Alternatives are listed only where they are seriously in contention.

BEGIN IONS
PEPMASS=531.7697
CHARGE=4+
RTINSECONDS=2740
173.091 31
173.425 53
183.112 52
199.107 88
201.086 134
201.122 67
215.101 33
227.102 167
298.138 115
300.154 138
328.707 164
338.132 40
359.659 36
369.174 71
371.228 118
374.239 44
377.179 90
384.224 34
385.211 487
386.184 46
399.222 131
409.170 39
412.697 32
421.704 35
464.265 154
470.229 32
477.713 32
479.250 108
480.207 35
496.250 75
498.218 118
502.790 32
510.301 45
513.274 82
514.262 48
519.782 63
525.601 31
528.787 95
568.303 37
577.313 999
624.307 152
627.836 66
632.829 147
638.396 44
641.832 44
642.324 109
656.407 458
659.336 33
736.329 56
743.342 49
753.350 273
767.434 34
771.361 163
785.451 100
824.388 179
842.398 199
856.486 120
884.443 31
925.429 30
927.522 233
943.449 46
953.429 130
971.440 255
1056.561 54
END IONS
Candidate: EVREQEAEPEAAEPGKGGLK, very high
Chemical formula: C89H146N26O34 | Error: +0.1 ppm | Cleavages seen: 11 of 19 | From protein: NDP-sugar pyrophosphorylase family protein (ABID13_005167, A0AA41FHK1) | Neutral mass: 2123.050 Da | Order not shown by the fragments: E1-E4, P14-K16, G17-K20
Labelled peaks:
y4+ 374.239
y7+ 656.407
y7++ 328.707
y8+ 785.451
y9+ 856.486
y10+ 927.522
y10++ 464.265
y11+ 1056.561
y11++ 528.787
y12++ 577.313
y12+++ 385.211
y13++ 641.832
b4+ 514.262
b5+ 642.324
b6+ 771.361
b6++ 386.184
b7+ 842.398
b7++ 421.704
b8+ 971.440
y8-H2O+ 767.434
y8-H2O++ 384.224
y11-H2O++ 519.782
y12-H2O++ 568.303
y13-H2O++ 632.829
b4-H2O+ 496.250
b5-H2O+ 624.307
b6-H2O+ 753.350
b6-H2O++ 377.179
b7-H2O+ 824.388
b7-H2O++ 412.697
b8-H2O+ 953.429
b8-NH3++ 477.713
a2+ 201.122
a8+ 943.449
int(EA-CO) 173.091
int(EP-CO) 199.107
int(EA) 201.086
int(EP) 227.102
int(AEP) 298.138
int(PEAA) 369.174
int(PEAAE) 498.218
int(PGKGGL) 510.301
int(VREQ) 513.274

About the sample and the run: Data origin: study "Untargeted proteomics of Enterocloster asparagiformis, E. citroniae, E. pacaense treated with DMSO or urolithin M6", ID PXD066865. Conditions of this sample: material: cell lysate; treatment: vehicle (DMSO); time: 4 h. Cleaved with trypsin. These spectra were measured on Orbitrap Fusion.